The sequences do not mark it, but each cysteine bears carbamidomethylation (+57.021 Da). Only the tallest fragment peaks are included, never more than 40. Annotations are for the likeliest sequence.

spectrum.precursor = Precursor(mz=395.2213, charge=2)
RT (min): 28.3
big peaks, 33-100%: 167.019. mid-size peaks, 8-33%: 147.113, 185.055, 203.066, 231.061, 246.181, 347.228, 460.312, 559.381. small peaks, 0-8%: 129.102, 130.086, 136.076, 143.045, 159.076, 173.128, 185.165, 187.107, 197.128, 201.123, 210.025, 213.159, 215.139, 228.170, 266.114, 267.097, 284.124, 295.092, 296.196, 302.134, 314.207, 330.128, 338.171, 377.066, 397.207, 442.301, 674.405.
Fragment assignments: 129.102: y1-H2O, 130.086: y1-NH3, 147.113: y1, 173.128: int. TV-CO, 185.165: int. VI-CO, 197.128: int. IT-H2O, 201.123: int. TV, 203.066: a2, 213.159: int. VI, 215.139: int. IT, 228.170: y2-H2O, 231.061: b2, 246.181: y2, 296.196: int. VIT-H2O, 302.134: a3, 314.207: int. VIT, 330.128: b3, 347.228: y3, 442.301: y4-H2O, 460.312: y4, 559.381: y5, 674.405: y6
Assignment: DDVITVK, 0.99
Chemical formula: C34H60N8O13
Monoisotopic mass: 788.4280 Da
Precursor mass error: +0.1 ppm
Intensity explained: 51%
Cleavages seen: 6 of 6

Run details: Sample from Sus scrofa domesticus. Synaptosomes were solubilised in digitonin or LMNG, with optional anti-GluA2 pre-depletion, then GluA4 complexes were purified by nanobody. Eluates were reduced, alkylated and trypsin-digested, then desalted on stage tips. Nano-LC C18 Q Exactive Plus DDA top15; MaxQuant LFQ/iBAQ. Experimental condition: material: cerebellar synaptosome AMPA receptor complexes; treatment: GluA4 nanobody (Nb74) pull-down. enzyme=trypsin. For these measurements the instrument was Q Exactive Plus and fragmentation was done by HCD.